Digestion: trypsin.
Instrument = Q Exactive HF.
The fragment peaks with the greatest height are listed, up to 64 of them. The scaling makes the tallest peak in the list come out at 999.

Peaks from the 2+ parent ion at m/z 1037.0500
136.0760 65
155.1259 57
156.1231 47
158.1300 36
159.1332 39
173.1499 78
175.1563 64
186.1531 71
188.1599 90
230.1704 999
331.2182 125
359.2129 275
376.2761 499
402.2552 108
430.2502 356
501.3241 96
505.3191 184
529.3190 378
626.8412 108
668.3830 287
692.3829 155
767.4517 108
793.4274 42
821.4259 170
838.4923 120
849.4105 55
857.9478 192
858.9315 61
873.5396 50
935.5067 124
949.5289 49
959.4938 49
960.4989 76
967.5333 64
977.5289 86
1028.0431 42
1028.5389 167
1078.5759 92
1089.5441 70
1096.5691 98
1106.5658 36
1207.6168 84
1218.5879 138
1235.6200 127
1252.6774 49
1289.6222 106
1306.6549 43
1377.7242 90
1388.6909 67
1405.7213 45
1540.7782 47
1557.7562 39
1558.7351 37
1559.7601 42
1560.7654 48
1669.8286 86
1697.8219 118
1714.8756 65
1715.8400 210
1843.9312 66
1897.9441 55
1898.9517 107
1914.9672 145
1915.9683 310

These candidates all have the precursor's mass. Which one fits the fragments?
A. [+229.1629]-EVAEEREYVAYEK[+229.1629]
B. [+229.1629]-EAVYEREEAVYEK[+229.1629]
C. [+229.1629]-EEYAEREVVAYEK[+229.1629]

Answer: B
The number of matched b and y ions is 12 for A, 23 for B and 12 for C.

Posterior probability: 0.99
Annotated peaks:
mz,ion
376.2761,y1
505.3191,y2
668.3830,y3
767.4517,y4
838.4923,y5
967.5333,y6
1096.5691,y7
1252.6774,y8
626.8412,y8++
1714.8756,y12
857.9478,y12++
359.2129,b1
430.2502,b2
529.3190,b3
692.3829,b4
821.4259,b5
977.5289,b6
1106.5658,b7
1235.6200,b8
1306.6549,b9
1405.7213,b10
1697.8219,b12
849.4105,b12++
949.5289,y6-H2O
960.4989,b6-NH3
1089.5441,b7-NH3
1218.5879,b8-NH3
1289.6222,b9-NH3
1388.6909,b10-NH3
331.2182,a1
402.2552,a2
501.3241,a3
793.4274,a5
1078.5759,a7
1207.6168,a8
1377.7242,a10
1669.8286,a12
1028.0431,precursor-H2O++
1028.5389,precursor-NH3++
136.0760,imm. Y
230.1704,intact tag